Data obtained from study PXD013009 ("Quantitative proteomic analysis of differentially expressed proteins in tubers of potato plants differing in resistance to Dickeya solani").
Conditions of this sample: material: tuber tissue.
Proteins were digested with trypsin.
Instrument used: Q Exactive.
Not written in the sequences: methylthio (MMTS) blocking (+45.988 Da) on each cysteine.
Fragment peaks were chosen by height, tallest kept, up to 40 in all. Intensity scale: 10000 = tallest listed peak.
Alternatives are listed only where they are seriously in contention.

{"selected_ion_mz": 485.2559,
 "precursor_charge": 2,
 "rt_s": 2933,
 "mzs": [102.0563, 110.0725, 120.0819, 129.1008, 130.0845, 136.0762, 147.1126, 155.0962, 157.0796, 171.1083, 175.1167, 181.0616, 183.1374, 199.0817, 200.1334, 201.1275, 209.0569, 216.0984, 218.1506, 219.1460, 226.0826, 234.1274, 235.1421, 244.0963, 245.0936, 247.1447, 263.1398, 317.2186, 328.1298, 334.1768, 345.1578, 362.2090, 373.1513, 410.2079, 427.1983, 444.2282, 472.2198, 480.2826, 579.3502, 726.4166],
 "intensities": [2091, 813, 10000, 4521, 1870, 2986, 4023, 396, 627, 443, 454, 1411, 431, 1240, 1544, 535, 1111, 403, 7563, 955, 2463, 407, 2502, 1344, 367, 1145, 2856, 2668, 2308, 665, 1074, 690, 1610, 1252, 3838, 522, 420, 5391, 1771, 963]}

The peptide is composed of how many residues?
8 residues in total.

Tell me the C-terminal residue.
K, that is, lysine.

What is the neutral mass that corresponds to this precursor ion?
With 1.00728 as the proton mass, (m/z − 1.00728) × 2 = 968.497 Da.

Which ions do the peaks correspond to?
102.0563 = a1, 120.0819 = immonium F, 129.1008 = y1-18, 130.0845 = y1-17, 136.0762 = immonium Y, 147.1126 = y1, 216.0984 = a2, 218.1506 = y2, 226.0826 = b2-18, 235.1421 = int(VY-28), 244.0963 = b2, 247.1447 = int(FV), 263.1398 = int(VY), 317.2186 = y3, 334.1768 = int(YVA), 362.2090 = int(VYV), 373.1513 = b3-18, 410.2079 = int(FVY), 472.2198 = b4-18, 480.2826 = y4, 579.3502 = y5, 726.4166 = y6

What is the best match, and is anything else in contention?
ENFVYVAK
Reliability: near certain, 99%

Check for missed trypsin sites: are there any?
None.

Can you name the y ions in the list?
y1, y2, y3, y4, y5 and y6.